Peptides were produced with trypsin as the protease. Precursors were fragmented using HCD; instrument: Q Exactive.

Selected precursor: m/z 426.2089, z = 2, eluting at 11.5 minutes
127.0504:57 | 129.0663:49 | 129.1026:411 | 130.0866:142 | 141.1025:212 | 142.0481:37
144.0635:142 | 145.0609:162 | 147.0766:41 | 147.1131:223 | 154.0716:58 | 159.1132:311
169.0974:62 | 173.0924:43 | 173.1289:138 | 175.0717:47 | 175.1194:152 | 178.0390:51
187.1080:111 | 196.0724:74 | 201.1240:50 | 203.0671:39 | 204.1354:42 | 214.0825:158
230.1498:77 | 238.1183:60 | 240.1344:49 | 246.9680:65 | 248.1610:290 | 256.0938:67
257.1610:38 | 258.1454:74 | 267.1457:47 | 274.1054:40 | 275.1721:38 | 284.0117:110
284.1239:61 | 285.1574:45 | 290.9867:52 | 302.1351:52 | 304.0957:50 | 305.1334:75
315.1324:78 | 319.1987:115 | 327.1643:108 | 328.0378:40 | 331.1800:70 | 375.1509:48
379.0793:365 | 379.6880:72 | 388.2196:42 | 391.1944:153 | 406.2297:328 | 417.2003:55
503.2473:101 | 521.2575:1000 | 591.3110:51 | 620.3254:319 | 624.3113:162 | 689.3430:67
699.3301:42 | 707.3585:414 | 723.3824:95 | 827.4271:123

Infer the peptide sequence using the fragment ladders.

For precursor m/z 426.2089 and charge 2+: neutral mass 850.403 Da.

y series, reading in from the C-terminus, initial value water plus a proton (19.018):
y1 147.1131: +128.0953 = K
y2 248.1610: +101.0479 = T
y3 319.1987: +71.0377 = A
y4 406.2297: +87.0310 = S
y5 521.2575: +115.0278 = D
y6 620.3254: +99.0679 = V
y7 707.3585: +87.0331 = S
Going from the last y ion to the whole peptide (MH+): 144.05 = a gap that fits G + S (order open)

Reading, N- to C-terminus: {144.05}SVDSATK (unresolved stretches are given as masses).

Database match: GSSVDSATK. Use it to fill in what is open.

The gap of 144.05 is GS, calculated 144.053.
The peptide's calculated mass is 850.403 Da.

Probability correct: 99%
Peak identities:
| m/z | ion |
|---|---|
| 521.2575 | y5 |
| 707.3585 | y7 |
| 129.1026 | y1-H2O |
| 406.2297 | y4 |
| 620.3254 | y6 |
| 159.1132 | SV-CO internal |
| 248.1610 | y2 |
| 147.1131 | y1 |
| 145.0609 | b2 |
| 214.0825 | b3-H2O |
| 130.0866 | y1-NH3 |
| 319.1987 | y3 |
| 187.1080 | SV internal |
| 503.2473 | y5-H2O |
| 230.1498 | y2-H2O |
| 256.0938 | DSA-H2O internal |
| 689.3430 | y7-H2O |
| 169.0974 | SV-H2O internal |
| 284.1239 | SVD-H2O internal |
| 127.0504 | b2-H2O |
| 417.2003 | parent-H2O++ |
| 302.1351 | SVD internal |
| 375.1509 | DSAT internal |
| 175.0717 | SS internal |
| 173.0924 | AT internal |
| 388.2196 | y4-H2O |
| 147.0766 | SS-CO internal |
| 274.1054 | DSA internal |
| 203.0671 | DS internal |